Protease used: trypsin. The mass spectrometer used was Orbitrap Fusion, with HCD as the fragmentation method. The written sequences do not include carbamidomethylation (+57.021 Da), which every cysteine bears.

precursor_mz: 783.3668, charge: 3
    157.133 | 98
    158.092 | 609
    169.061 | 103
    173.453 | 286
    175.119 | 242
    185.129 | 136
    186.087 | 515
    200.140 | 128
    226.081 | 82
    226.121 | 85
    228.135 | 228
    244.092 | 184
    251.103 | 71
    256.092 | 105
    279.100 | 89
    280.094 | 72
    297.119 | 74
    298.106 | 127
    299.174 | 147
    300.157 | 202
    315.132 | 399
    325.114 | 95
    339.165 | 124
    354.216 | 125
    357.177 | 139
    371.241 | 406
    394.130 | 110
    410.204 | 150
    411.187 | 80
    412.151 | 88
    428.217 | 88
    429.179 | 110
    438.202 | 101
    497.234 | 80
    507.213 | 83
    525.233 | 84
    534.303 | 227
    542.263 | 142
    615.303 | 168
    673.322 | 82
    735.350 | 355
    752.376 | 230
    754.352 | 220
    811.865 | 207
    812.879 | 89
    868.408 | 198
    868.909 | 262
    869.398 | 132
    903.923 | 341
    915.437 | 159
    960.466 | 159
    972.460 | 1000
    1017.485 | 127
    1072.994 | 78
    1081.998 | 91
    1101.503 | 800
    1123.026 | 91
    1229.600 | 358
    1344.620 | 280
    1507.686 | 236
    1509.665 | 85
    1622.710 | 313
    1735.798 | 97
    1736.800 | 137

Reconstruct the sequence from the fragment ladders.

For the precursor at m/z 783.3668 in charge state 3+, the neutral mass is 2347.079 Da.

y ladder from the C-terminus, baseline water + proton = 19.018:
y1 175.119: +156.101 = R
y3 371.241: +196.122 = possibly P + V (order not shown)
y4 534.303: +163.062 = Y
y ion 752.376: +218.073 = possibly A + M(+15.99), or M + S (order not shown)
y ion 915.437: +163.061 = Y
y ion 972.460: +57.023 = G
y ion 1101.503: +129.043 = E
y ion 1229.600: +128.097 = K
y ion 1344.620: +115.020 = D
y ion 1507.686: +163.066 = Y
y ion 1622.710: +115.024 = D
y ion 1735.798: +113.088 = L/I
From the final y ion to the full peptide (MH+): 612.29 = a gap that this step does not resolve

From the N-terminus, the b series, with one proton (1.007) as its origin:
b2 186.087: +185.080 = possibly A + N, or G + Q (order not shown)
b3 315.132: +129.045 = E
b4 429.179: +114.047 = N
b5 542.263: +113.084 = L/I

The complement of y 1735.798 lies 71.03 from b 542.263: A

Partial sequence: <185.080>ENLALDYDKEGY<218.073>Y<196.122>R. L = Leu or Ile.

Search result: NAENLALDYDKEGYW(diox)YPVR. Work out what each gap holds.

Gap 185.080 -> NA (185.080)
Gap 218.073 -> W(diox) (218.069)
Gap 196.122 -> PV (196.121)
Peptide mass: 2347.076 Da (calculated).

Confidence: probable
Explained peaks:
  175.119 y1
  371.241 y3
  534.303 y4
  752.376 y5
  915.437 y6
  972.460 y7
  1101.503 y8
  1229.600 y9
  615.303 y9^2
  1344.620 y10
  1507.686 y11
  754.352 y11^2
  1622.710 y12
  811.865 y12^2
  1735.798 y13
  868.408 y13^2
  903.923 y14^2
  960.466 y15^2
  1017.485 y16^2
  1081.998 y17^2
  186.087 b2
  315.132 b3
  429.179 b4
  542.263 b5
  354.216 y3-NH3
  735.350 y5-NH3
  1072.994 y17-H2O^2
  169.061 b2-NH3
  297.119 b3-H2O
  298.106 b3-NH3
  412.151 b4-NH3
  525.233 b5-NH3
  158.092 a2
  157.133 internal-LA-CO
  185.129 internal-LA
  200.140 internal-NL-CO
  226.081 internal-EN-H2O
  228.135 internal-NL
  244.092 internal-EN
  251.103 internal-DY-CO
  279.100 internal-DY
  299.174 internal-NLA
  300.157 internal-ALD
  339.165 internal-ENL-H2O
  357.177 internal-ENL
  428.217 internal-AENL
  507.213 internal-LDYD
  868.909 y13^2 13C
  1736.800 y13 13C